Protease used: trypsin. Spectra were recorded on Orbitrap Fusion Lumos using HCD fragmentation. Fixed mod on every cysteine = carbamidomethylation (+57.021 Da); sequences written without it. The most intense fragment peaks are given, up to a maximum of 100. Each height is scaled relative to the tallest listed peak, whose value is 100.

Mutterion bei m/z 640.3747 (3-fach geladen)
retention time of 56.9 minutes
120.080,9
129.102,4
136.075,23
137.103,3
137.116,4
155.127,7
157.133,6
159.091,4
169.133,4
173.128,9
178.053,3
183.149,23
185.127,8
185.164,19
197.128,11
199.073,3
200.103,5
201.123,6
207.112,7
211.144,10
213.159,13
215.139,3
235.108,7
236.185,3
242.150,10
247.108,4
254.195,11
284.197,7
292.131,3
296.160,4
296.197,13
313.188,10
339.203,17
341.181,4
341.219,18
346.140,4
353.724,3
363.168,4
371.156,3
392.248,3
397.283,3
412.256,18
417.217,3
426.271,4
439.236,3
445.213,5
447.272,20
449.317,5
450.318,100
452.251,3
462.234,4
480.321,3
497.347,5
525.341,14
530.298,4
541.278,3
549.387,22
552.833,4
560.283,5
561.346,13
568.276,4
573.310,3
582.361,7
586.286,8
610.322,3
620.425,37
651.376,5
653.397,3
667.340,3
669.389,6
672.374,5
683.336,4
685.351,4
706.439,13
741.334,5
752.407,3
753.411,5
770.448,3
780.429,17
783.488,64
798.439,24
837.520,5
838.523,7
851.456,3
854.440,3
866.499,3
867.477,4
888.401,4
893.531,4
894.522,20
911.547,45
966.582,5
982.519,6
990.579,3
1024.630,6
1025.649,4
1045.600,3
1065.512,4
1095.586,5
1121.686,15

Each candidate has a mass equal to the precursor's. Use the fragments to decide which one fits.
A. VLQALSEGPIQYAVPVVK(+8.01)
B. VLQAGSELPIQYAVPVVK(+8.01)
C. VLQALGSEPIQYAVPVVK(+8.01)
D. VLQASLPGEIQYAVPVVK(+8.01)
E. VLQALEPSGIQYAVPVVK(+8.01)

C, which is VLQALGSEPIQYAVPVVK(+8.01). Matched b and y ion counts: 16 for A, 16 for B, 18 for C, 12 for D and 13 for E.

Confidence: near certain, 99%
Assignments:
155.127,y1+
254.195,y2+
450.318,y4+
549.387,y5+
620.425,y6+
783.488,y7+
392.248,y7++
911.547,y8+
1024.630,y9+
1121.686,y10+
561.346,y10++
213.159,b2+
341.219,b3+
412.256,b4+
525.341,b5+
582.361,b6+
669.389,b7+
798.439,b8+
137.116,y1-H2O+
236.185,y2-H2O+
894.522,y8-NH3+
552.833,y10-NH3++
780.429,b8-H2O+
185.164,a2+
497.347,a5+
770.448,a8+
157.133,int AL-CO
169.133,int VP-CO
183.149,int PI-CO
185.127,int AL
197.128,int VP
200.103,int QA
207.112,int YA-CO
211.144,int PI
235.108,int YA
242.150,int LQ
292.131,int QY
296.197,int VPV
313.188,int LQA
339.203,int PIQ
363.168,int QYA
371.156,int GSEP
426.271,int LQAL
462.234,int QYAV
672.374,int PIQYAV
136.075,imm. Y